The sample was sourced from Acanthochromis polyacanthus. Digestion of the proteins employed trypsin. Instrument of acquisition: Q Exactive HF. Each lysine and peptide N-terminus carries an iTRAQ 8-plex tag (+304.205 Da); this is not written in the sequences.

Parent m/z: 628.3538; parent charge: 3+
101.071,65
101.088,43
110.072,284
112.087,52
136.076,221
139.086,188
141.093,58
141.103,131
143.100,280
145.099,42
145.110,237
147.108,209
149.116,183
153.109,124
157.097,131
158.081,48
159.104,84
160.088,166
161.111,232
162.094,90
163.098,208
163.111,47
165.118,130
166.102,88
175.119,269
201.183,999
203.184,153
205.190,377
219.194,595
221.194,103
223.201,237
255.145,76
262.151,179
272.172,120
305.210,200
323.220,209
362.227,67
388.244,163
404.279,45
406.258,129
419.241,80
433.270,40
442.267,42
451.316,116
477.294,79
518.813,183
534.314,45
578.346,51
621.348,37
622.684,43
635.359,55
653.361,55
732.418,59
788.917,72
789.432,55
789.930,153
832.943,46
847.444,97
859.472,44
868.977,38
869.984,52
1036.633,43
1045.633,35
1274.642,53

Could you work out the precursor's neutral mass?
1882.040 Da [(m/z − 1.00728) × 3].

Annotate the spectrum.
{"y1+": 175.119, "y2+": 272.172, "y3+": 419.241, "y6+": 1036.633, "y6++": 518.813, "y9++": 653.361, "b1+": 406.258, "b2+": 477.294, "b3+": 578.346, "b4+": 635.359, "b5+": 732.418, "b6+": 847.444, "y2-NH3+": 255.145, "precursor-NH3+++": 622.684, "Imm-Q": 101.071, "Imm-R-NH3": 112.087, "whole tag": 305.210}

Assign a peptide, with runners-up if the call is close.
- TATGPDGQKFPR (confidence 90%)

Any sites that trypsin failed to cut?
1, namely after K9.